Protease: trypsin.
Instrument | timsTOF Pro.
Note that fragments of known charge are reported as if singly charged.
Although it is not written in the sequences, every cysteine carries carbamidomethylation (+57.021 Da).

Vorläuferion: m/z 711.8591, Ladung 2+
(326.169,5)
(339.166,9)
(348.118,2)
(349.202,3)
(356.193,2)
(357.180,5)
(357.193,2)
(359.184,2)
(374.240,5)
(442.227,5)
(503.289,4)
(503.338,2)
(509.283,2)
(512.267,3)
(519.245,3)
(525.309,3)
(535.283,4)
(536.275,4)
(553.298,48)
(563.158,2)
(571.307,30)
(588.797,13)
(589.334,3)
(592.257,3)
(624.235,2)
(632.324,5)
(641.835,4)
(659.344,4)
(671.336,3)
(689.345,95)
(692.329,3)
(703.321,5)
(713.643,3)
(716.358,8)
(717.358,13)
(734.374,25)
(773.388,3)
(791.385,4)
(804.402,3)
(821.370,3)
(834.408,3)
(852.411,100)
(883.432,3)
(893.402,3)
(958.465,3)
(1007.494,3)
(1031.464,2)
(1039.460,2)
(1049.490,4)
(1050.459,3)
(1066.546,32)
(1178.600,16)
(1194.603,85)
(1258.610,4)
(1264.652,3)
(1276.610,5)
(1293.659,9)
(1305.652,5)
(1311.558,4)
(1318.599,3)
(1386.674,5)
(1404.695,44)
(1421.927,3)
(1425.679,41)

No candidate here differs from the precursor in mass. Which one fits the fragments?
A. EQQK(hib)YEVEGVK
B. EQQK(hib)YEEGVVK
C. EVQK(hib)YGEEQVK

C, EVQK(hib)YGEEQVK. Per candidate, the matched b and y ions number 2 for A, 2 for B and 14 for C.

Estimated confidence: highly likely, 90%
Annotated peaks:
- 339.166: b3-H2O
- 357.180: b3
- 374.240: y3
- 503.289: y4
- 553.298: b4-H2O
- 571.307: b4
- 588.797: y9-H2O^2
- 632.324: y5
- 671.336: y6-H2O
- 689.345: y6
- 716.358: b5-H2O
- 717.358: b5-NH3
- 734.374: b5
- 773.388: b6-H2O
- 791.385: b6
- 834.408: y7-H2O
- 852.411: y7
- 1031.464: b8-H2O
- 1049.490: b8
- 1066.546: y8
- 1194.603: y9
- 1258.610: b10-H2O
- 1276.610: b10
- 1293.659: y10